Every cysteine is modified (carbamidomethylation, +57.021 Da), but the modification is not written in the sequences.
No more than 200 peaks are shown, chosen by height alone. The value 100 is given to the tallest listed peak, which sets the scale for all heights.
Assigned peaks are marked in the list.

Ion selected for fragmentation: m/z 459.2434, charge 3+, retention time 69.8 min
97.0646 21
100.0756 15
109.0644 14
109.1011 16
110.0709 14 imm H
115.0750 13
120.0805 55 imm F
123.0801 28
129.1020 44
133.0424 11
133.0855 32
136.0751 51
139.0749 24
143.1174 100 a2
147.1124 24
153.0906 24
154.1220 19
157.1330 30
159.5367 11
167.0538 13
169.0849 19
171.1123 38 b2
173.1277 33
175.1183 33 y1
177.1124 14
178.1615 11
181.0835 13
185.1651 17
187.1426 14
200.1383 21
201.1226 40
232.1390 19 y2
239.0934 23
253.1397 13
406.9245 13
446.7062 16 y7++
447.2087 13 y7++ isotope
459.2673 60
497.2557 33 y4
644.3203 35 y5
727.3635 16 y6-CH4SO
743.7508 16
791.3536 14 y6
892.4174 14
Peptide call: AVLSLTM(ox)FHQGR - 0.99
Mods: oxidation on M7
Molecular formula: C60H98N18O17S
Calculated monoisotopic mass: 1374.7078 Da
Precursor error: +0.4 ppm
Backbone bonds with an ion: 7 of 11
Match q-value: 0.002
Precursor neutral mass: 1374.708 Da

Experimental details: Seawater sequentially filtered (10, 3, 0.2 µm); 0.2 µm filter proteins extracted, TCA precipitated, SDS-PAGE separated into 20 gel slices, in-gel trypsin digestion; label-free LC-MS/MS on Q Exactive. enzyme=trypsin. Spectra were recorded on Q Exactive using HCD fragmentation.